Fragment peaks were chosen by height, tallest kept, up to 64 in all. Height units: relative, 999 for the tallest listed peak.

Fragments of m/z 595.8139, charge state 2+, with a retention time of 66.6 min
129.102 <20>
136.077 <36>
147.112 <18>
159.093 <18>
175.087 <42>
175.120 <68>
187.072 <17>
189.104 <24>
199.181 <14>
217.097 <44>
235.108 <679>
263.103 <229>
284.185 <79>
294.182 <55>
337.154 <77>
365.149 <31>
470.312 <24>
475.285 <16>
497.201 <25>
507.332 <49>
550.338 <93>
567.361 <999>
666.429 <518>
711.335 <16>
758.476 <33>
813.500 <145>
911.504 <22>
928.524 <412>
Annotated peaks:
- 175.12: y(1) +R
- 470.31: y(4) +PVV
- 567.36: y(5) +P
- 284.19: y(5)++
- 666.43: y(6) +V
- 813.50: y(7) +F
- 928.52: y(8) +D
- 263.10: b(2) +DF
- 550.34: y(5)-NH3
- 911.50: y(8)-NH3
- 235.11: a(2)
- 294.18: int(VPP)
Putative IDs:
* DFDFVPPVVR: secure, 99%
Modified residues: none; Molecular formula: C57H83N13O15; Calculated monoisotopic mass: 1189.6132 Da; Precursor error: +0.1 ppm; Share of listed intensity explained: 87%; Bond coverage: 6 of 9; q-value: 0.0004; Taxon: Homo sapiens; Order not fixed by the main ion series: D1-F2, P7-V9

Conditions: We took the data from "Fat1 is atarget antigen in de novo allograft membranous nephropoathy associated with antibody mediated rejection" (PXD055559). Taxon: Homo sapiens. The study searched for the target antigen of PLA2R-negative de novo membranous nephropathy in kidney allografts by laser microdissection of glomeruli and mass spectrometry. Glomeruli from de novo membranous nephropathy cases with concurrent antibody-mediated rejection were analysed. Experimental condition: material: kidney allograft glomeruli (laser-microdissected, FFPE). Enzyme: trypsin. MS/MS acquired on Q Exactive.